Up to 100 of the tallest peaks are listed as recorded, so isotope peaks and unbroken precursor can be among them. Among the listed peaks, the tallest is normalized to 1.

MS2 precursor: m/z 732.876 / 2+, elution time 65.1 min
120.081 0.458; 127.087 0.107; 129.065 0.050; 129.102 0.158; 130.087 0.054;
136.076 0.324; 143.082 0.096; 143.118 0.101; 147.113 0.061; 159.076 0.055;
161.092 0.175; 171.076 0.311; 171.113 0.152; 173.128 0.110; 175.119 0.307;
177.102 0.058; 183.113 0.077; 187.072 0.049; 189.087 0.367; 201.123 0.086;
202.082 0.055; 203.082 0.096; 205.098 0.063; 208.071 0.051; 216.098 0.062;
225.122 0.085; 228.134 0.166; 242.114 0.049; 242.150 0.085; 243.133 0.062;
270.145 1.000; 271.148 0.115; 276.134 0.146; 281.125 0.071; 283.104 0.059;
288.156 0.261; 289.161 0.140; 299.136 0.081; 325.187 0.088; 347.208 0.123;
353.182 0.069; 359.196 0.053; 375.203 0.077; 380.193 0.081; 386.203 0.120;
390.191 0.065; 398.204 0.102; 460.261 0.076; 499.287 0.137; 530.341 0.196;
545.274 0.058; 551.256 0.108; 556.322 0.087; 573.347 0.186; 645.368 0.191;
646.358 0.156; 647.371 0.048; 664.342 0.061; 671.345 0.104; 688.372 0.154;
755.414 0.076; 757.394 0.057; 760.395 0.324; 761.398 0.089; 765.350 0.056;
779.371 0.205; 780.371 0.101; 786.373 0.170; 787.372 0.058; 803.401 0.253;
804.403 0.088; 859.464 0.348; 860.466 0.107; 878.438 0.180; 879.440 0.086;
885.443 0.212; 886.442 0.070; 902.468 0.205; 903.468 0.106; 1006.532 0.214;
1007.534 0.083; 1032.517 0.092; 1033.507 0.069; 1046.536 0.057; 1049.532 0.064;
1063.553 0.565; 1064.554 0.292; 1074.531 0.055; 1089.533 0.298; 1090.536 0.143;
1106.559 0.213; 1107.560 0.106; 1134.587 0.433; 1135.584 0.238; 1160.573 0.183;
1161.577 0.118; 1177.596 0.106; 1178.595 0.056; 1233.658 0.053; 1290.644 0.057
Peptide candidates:
* STVAGFVDDLK(carb)NR, 0.85
* something unlisted, 0.15
Elemental formula: C62H101N19O22; Calculated mass: 1463.7369 Da; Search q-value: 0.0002; Protein match: HS24/P52 protein (PTSG_04156, F2U6R9); Protein positions: 318-330; Residues whose order the peaks leave open: S1-T2, K11-N12
Fragment ions:
mz,ion
175.119,y1+
460.261,y3+
573.347,y4+
688.372,y5+
803.401,y6+
902.468,y7+
1049.532,y8+
1106.559,y9+
1177.596,y10+
189.087,b2+
288.156,b3+
359.196,b4+
1290.644,b12+
556.322,y4-NH3+
671.345,y5-NH3+
786.373,y6-NH3+
885.443,y7-NH3+
1032.517,y8-NH3+
1089.533,y9-NH3+
1160.573,y10-NH3+
171.076,b2-H2O+
270.145,b3-H2O+
398.204,b5-H2O+
545.274,b6-H2O+
161.092,a2+
129.065,int(AG)
143.118,int(VA-CO)
171.113,int(VA)
173.128,int(TV-CO)
177.102,int(GF-CO)
183.113,int(TV-H2O)
201.123,int(TV)
205.098,int(GF)
228.134,int(VAG)
276.134,int(AGF)
375.203,int(VAGF)
120.081,Imm-F
271.148,b3-H2O+ 13C
787.372,y6-NH3+ 13C
804.403,y6+ 13C
886.442,y7-NH3+ 13C
903.468,y7+ 13C
1090.536,y9-NH3+ 13C
1107.560,y9+ 13C
1161.577,y10-NH3+ 13C
1178.595,y10+ 13C

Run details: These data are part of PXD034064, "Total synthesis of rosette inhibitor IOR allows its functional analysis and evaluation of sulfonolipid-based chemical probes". The study examines the function and protein binding partners of the bacterial sulfonolipid IOR-1A, an inhibitor of rosette formation in the choanoflagellate Salpingoeca rosetta. Synthetic photoaffinity IOR probes were applied to live cells or lysates of S. rosetta and of the bacteria Algoriphagus machipongonensis and Echinicola pacifica. After UV crosslinking, probe-bound proteins were enriched and identified by chemical proteomics. The sample was digested using trypsin.